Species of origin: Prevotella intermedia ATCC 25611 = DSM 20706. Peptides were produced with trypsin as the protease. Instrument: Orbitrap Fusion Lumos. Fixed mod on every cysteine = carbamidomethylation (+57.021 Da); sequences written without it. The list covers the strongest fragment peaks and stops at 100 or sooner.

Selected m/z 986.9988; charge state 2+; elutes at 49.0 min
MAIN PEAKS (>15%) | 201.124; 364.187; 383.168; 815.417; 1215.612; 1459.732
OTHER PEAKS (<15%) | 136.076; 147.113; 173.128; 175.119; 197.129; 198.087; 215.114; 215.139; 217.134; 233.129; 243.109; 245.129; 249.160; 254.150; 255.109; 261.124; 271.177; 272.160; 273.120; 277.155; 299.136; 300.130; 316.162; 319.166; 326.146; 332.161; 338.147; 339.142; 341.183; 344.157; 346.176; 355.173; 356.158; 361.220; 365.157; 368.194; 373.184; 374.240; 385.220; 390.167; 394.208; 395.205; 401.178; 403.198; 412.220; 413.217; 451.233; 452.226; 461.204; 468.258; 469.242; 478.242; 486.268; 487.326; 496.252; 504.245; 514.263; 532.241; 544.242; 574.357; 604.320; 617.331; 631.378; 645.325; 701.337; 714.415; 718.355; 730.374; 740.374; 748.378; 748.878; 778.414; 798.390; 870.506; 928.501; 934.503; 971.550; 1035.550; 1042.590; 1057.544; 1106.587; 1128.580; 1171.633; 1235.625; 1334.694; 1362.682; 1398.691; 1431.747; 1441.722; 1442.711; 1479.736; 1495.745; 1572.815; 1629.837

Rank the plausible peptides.
TGGGAGLPFSAELPNGWSVR (0.99)

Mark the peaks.
* 175.119 = y_1
* 198.087 = b_3-H2O
* 217.134 = internal PF-CO
* 243.109 = internal GGGA
* 245.129 = internal PF
* 255.109 = b_4-H2O
* 273.120 = b_4
* 316.162 = a_5
* 326.146 = b_5-H2O
* 332.161 = internal PFS
* 344.157 = b_5
* 361.220 = y_3
* 373.184 = a_6
* 383.168 = b_6-H2O
* 401.178 = b_6
* 403.198 = internal PFSA
* 486.268 = a_7
* 496.252 = b_7-H2O
* 514.263 = b_7
* 532.241 = internal PFSAE
* 604.320 = y_5
* 645.325 = internal PFSAEL
* 701.337 = y_6-NH3
* 730.374 = y_13++
* 740.374 = b_9-H2O
* 798.390 = y_7-NH3
* 815.417 = y_7
* 928.501 = y_8
* 1057.544 = y_9
* 1128.580 = y_10
* 1215.612 = y_11
* 1362.682 = y_12
* 1441.722 = y_13-H2O
* 1442.711 = y_13-NH3
* 1459.732 = y_13
* 1572.815 = y_14
* 1629.837 = y_15
Likely interfering peptide: TVYLPYEATGVM(ox)GSIGGIK/2 at m/z 986.51, with y_1 147.113, b_2 201.124, b_3 364.187, y_4 374.240, y_5 487.326, y_6 574.357, y_7 631.378, y_8 778.414, y_10 934.503, y_11 1035.550, y_12 1106.587, y_13 1235.625, y_14 1398.691, y_15 1495.745